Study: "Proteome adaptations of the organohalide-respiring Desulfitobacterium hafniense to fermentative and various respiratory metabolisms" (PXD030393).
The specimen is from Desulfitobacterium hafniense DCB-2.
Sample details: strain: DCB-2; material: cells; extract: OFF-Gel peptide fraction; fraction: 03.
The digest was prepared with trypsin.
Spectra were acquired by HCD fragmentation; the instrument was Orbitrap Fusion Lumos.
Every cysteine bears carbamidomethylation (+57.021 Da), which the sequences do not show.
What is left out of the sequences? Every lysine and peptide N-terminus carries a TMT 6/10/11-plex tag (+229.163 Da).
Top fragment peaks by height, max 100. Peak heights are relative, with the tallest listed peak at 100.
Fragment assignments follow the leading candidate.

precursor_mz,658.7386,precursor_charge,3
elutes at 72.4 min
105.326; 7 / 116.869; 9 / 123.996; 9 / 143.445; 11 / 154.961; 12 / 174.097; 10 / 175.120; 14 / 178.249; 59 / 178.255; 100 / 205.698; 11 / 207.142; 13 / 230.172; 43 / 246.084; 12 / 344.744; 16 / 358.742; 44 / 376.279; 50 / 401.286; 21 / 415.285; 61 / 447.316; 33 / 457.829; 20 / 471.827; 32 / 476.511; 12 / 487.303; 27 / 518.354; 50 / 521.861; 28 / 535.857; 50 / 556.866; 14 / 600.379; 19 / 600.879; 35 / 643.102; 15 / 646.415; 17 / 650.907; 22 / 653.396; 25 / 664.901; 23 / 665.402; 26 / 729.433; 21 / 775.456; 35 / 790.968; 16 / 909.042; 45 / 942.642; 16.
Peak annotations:
- 376.279: y1 +K
- 447.316: y2 +A
- 518.354: y3 +A
- 646.415: y4 +Q
- 775.456: y5 +E
- 358.742: b2 2+ +KE
- 415.285: b3 2+ +I
- 942.642: b4 +L
- 471.827: b4 2+
- 535.857: b5 2+ +Q
- 600.379: b6 2+ +E
- 664.901: b7 2+ +E
- 790.968: b10-H2O 2+
- 230.172: whole tag
- 665.402: b7 2+ 13C
Suggested sequence: KEILQEEQAAK
Reliability: almost certain
Could also be: none in contention
Mods: only the fixed ones
Molecular formula: C79[13C]12H155N18[15N]3O26
Calculated monoisotopic mass: 1973.1766 Da
Precursor mass error: +8.8 ppm
Matched intensity: 47%
Protein's organism: Desulfitobacterium hafniense
Precursor neutral mass: 1973.194 Da
Termini: one end was not made by the enzyme
Order not shown by the fragments: K1-E2